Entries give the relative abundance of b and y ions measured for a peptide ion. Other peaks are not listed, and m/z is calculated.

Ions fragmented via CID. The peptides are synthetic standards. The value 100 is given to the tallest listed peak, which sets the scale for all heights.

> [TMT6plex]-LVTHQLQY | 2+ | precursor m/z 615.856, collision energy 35
310.140 6 y2
340.718 2 b4^2+
343.254 2 b1
395.198 2 y6^2+
404.748 49 b5^2+
423.224 3 y3
442.323 3 b2
461.290 42 b6^2+
525.319 100 b7^2+
543.370 5 b3
551.282 3 y4
680.429 18 b4
688.341 3 y5
789.389 2 y6
808.488 20 b5
921.572 27 b6

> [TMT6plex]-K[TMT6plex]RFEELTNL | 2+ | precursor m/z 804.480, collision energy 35
510.324 17 b4^2+
574.845 28 b5^2+
587.428 2 b1
631.387 11 b6^2+
681.911 8 b7^2+
718.362 4 y6
738.932 100 b8^2+
743.529 2 b2
1019.640 2 b4
1021.531 2 y8
1148.683 2 b5
1261.767 2 b6
1362.815 1 b7

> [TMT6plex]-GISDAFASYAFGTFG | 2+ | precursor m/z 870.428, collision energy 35
528.245 33 y5
599.282 33 y6
673.372 17 b5
762.346 50 y7
820.440 100 b6
849.378 83 y8
891.477 67 b7
920.415 33 y9
978.509 50 b8
1141.573 83 b9
1212.610 100 b10
1359.678 83 b11

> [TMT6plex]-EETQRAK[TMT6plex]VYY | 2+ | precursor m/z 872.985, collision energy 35
359.213 9 b1
472.754 2 b6^2+
488.255 10 b2
514.808 1 y6^2+
578.837 3 y7^2+
589.303 4 b3
629.361 31 y8^2+
651.383 52 b7^2+
693.883 59 y9^2+
700.917 50 b8^2+
717.362 7 b4
782.448 100 b9^2+
801.471 9 y4
944.500 4 b6
1028.609 4 y6
1156.668 3 y7
1257.715 10 y8
1301.758 2 b7
1386.758 9 y9
1400.826 1 b8

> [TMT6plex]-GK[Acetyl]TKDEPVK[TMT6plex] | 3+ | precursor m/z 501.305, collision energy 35
287.192 38 b1
343.724 6 b4^2+
351.223 2 y4^2+
376.276 27 y1
401.237 11 b5^2+
408.737 1 y5^2+
457.297 94 b2
465.758 46 b6^2+
472.784 3 y6^2+
475.344 12 y2
514.285 3 b7^2+
558.345 2 b3
563.819 11 b8^2+
572.397 100 y3
608.361 1 y8^2+
686.440 2 b4
701.440 4 y4
801.467 3 b5
816.466 4 y5
930.509 15 b6

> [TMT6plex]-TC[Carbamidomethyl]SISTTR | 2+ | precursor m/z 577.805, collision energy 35
175.119 23 y1
232.627 1 y4^2+
276.167 9 y2
289.169 5 y5^2+
331.218 17 b1
332.685 3 y6^2+
377.214 45 y3
412.700 5 y7^2+
464.246 21 y4
491.249 41 b2
577.330 1 y5
664.362 32 y6
691.365 100 b4
778.397 92 b5
824.393 73 y7
879.444 59 b6
980.492 52 b7

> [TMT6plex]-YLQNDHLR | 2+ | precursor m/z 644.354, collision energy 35
288.203 2 y2
391.699 1 y6^2+
393.234 10 b1
425.262 74 y3
500.756 16 b6^2+
506.318 10 b2
540.289 2 y4
557.298 10 b7^2+
634.376 20 b3
654.332 3 y5
748.419 3 b4
782.390 7 y6
863.446 100 b5
895.474 11 y7
1000.505 8 b6
1113.589 9 b7

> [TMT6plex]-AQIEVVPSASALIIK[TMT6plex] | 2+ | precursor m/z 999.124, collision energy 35
301.207 2 b1
376.276 35 y1
429.266 4 b2
472.821 35 y7^2+
489.360 21 y2
516.337 1 y8^2+
542.350 9 b3
564.863 1 y9^2+
602.444 16 y3
614.397 3 y10^2+
663.932 3 y11^2+
671.393 34 b4
715.528 10 y4
728.453 7 y12^2+
770.461 55 b5
786.565 13 y5
849.024 7 y14^2+
869.529 100 b6
873.597 11 y6
944.634 21 y7
966.582 92 b7
1031.666 5 y8
1053.614 12 b8
1124.651 8 b9
1128.719 100 y9
1211.683 5 b10
1227.787 21 y10
1282.720 5 b11
1326.856 21 y11
1395.804 12 b12
1455.898 7 y12
1508.889 7 b13
1568.982 1 y13
1621.973 15 b14

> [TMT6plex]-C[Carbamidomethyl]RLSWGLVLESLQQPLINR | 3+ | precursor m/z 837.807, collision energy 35
289.162 3 y2
306.695 2 y5^2+
370.724 2 y6^2+
390.201 1 b1
402.246 4 y3
491.296 3 y8^2+
495.263 7 b6^2+
515.330 3 y4
534.812 1 y9^2+
546.302 3 b2
551.805 35 b7^2+
599.333 2 y10^2+
601.339 60 b8^2+
612.383 79 y5
655.875 3 y11^2+
657.881 47 b9^2+
659.386 11 b3
705.409 3 y12^2+
722.403 88 b10^2+
740.441 41 y6
746.418 8 b4
761.951 2 y13^2+
765.919 70 b11^2+
790.462 17 y14^2+
822.461 46 b12^2+
868.500 43 y7
883.502 1 y15^2+
886.490 75 b13^2+
927.018 4 y16^2+
932.497 4 b5
950.519 100 b14^2+
981.584 20 y8
983.560 2 y17^2+
989.519 7 b6
999.046 3 b15^2+
1055.588 17 b16^2+
1061.610 4 y18^2+
1068.616 43 y9
1102.603 13 b7
1112.130 25 b17^2+
1169.151 10 b18^2+
1197.659 26 y10
1201.671 15 b8
1310.743 12 y11
1314.755 5 b9
1409.811 2 y12
1443.798 4 b10
1530.830 1 b11
1643.914 3 b12
1771.973 1 b13

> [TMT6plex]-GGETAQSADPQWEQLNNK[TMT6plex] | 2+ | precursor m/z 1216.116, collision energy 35
376.276 1 y1
473.256 3 b3
490.319 2 y2
574.303 2 b4
604.362 3 y3
645.341 4 b5
717.446 2 y4
773.399 5 b6
845.504 4 y5
860.431 4 b7
931.468 5 b8
974.547 5 y6
1046.495 100 b9
1143.548 1 b10
1160.626 5 y7
1271.607 4 b11
1385.737 85 y9
1457.686 3 b12
1500.764 5 y10
1571.802 3 y11
1586.728 4 b13
1658.834 5 y12
1714.787 2 b14
1827.871 1 b15
1857.929 2 y14
1941.914 1 b16

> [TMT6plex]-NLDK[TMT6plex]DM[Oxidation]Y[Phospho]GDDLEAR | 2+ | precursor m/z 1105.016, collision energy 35
344.213 2 b1
375.199 5 y3
388.183 1 y7^2+
457.297 5 b2
488.283 48 y4
572.324 74 b3
603.310 58 y5
640.729 2 y10^2+
717.841 3 b7^2+
718.337 6 y6
746.351 6 b8^2+
775.358 4 y7
803.865 3 b9^2+
819.358 27 y11^2+
861.378 7 b10^2+
876.871 20 y12^2+
917.920 13 b11^2+
929.582 16 b4
933.413 7 y13^2+
982.442 3 b12^2+
1017.960 24 b13^2+
1018.388 7 y8
1044.609 100 b5
1165.423 45 y9
1191.644 5 b6
1280.450 5 y10
1434.674 1 b7
1606.722 35 b9
1637.708 29 y11
1721.749 23 b10
1752.735 2 y12
1834.833 3 b11
1865.819 2 y13
1963.876 12 b12